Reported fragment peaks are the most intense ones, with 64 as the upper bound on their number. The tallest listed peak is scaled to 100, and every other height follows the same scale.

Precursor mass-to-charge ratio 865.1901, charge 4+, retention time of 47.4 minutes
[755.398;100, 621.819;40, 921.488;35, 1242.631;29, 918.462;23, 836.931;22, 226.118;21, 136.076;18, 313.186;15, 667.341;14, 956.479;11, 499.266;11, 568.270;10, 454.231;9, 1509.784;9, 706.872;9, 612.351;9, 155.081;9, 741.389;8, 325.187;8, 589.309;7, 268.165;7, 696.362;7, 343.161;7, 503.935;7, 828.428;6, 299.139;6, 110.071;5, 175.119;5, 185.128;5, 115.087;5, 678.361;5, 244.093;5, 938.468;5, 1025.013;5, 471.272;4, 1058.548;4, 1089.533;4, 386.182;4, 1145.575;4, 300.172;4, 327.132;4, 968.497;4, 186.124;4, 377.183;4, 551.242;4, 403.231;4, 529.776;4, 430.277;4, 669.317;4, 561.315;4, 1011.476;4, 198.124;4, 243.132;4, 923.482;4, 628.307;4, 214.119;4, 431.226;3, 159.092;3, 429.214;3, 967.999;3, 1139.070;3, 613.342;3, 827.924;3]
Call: IAQWLESQPQVENVYYPGLPSHPQHELAAR
Reliability: 0.99
Alternatives: nothing close
Mods: none
Calculated mass: 3456.7215 Da
Error: +2.8 ppm
Intensity explained: 93%
Backbone bonds with an ion: 22 of 29
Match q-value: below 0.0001
Neutral mass: 3456.731 Da
Fragment assignments:
[755.398;100 [y14 2+], 621.819;40 [y11 2+], 921.488;35 [y8], 1242.631;29 [y11], 918.462;23 [y16 2+], 836.931;22 [y15 2+], 226.118;21 [internal QP], 136.076;18 [Y immonium], 313.186;15 [b3], 667.341;14 [internal PQVENV], 956.479;11 [b8], 499.266;11 [b4], 568.270;10 [internal PQVEN], 454.231;9 [internal PQVE], 1509.784;9 [y14], 706.872;9 [y13 2+], 612.351;9 [b5], 155.081;9 [internal PG], 741.389;8 [b6], 325.187;8 [internal PQV], 589.309;7 [internal PGLPSH], 268.165;7 [internal PGL], 696.362;7 [n/a], 343.161;7 [internal VEN], 503.935;7 [y14 3+], 828.428;6 [b7], 299.139;6 [internal YY-CO], 110.071;5 [H immonium], 175.119;5 [y1], 185.128;5 [b2], 115.087;5 [n/a], 678.361;5 [y12 2+], 244.093;5 [internal EN], 938.468;5 [b8-H2O], 1025.013;5 [y18 2+], 471.272;4 [a4], 1058.548;4 [y9], 1089.533;4 [y19 2+], 386.182;4 [internal AQW], 1145.575;4 [y10], 300.172;4 [internal WL], 327.132;4 [internal YY], 968.497;4 [y17 2+ iso1], 186.124;4 [internal NV-CO], 377.183;4 [internal NVY], 551.242;4 [n/a], 403.231;4 [n/a], 529.776;4 [y9 2+], 430.277;4 [y4], 669.317;4 [n/a], 561.315;4 [n/a], 1011.476;4 [n/a], 198.124;4 [internal QP-CO], 243.132;4 [internal LE], 923.482;4 [n/a], 628.307;4 [n/a], 214.119;4 [internal NV], 431.226;3 [internal YPGL], 159.092;3 [W immonium], 429.214;3 [internal WLE], 967.999;3 [y17 2+], 1139.070;3 [y20 2+], 613.342;3 [n/a], 827.924;3 [y15-H2O 2+]]

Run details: The enzyme used for digestion was trypsin. Run on Q Exactive, fragmented with HCD.